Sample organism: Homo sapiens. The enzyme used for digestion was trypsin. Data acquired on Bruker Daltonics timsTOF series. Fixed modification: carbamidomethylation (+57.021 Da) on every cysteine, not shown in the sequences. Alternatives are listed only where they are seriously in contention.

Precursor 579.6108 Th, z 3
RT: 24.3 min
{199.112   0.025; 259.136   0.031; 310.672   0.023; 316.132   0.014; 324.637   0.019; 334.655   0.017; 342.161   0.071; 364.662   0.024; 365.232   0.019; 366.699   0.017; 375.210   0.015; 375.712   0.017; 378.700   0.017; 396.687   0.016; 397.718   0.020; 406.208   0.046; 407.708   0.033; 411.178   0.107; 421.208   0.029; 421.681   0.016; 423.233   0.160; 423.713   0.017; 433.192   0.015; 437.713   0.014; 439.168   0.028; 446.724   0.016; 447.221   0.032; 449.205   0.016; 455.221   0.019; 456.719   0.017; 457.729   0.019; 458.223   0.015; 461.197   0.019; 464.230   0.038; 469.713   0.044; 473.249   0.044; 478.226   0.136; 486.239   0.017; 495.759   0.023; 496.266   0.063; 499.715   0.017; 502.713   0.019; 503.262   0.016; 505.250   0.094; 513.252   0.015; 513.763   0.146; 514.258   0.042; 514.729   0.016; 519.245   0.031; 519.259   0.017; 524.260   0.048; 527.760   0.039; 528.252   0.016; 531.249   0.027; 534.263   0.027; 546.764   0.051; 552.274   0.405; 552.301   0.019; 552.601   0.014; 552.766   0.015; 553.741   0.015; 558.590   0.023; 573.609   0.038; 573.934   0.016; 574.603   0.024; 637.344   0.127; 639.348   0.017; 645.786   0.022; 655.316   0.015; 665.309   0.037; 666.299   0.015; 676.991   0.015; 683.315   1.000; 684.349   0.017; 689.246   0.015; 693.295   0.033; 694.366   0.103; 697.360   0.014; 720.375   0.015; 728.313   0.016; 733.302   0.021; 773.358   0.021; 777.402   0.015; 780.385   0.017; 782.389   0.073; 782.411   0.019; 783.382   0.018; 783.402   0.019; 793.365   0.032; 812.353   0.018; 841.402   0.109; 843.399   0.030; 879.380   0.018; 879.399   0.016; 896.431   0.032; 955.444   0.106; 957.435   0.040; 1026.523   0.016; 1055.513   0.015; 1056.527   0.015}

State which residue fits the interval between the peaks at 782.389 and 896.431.
The match is asparagine (N): gap 114.042, residue mass 114.043.

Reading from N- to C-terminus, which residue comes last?
Arginine (R)

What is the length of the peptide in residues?
Its length is 14 residues.

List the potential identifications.
LCHLLGM[Oxidation]NVMEFTR
Confidence: almost certain
Competing matches: -

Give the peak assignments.
259.136 -> y2-17; 342.161 -> y5^2+; 406.208 -> y3-17; 411.178 -> b3; 421.208 -> b7^2+; 423.233 -> y3; 469.713 -> b8-17^2+; 478.226 -> b8^2+; 496.266 -> a4; 519.245 -> b9-17^2+; 524.260 -> b4; 527.760 -> b9^2+; 534.263 -> y4-18; 552.274 -> y4; 573.609 -> prec-18^3+; 573.934 -> prec-17^3+; 637.344 -> b5; 655.316 -> y11-17^2+; 665.309 -> y5-18; 683.315 -> y5; 694.366 -> b6; 777.402 -> b7-64; 782.389 -> y6; 841.402 -> b7; 879.399 -> y7-17; 896.431 -> y7; 955.444 -> b8

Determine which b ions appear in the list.
b3, b4, b5, b6, b7, b8 and b9.

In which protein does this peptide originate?
Myosin-10 (MYH10, P35580), residues 381 to 394.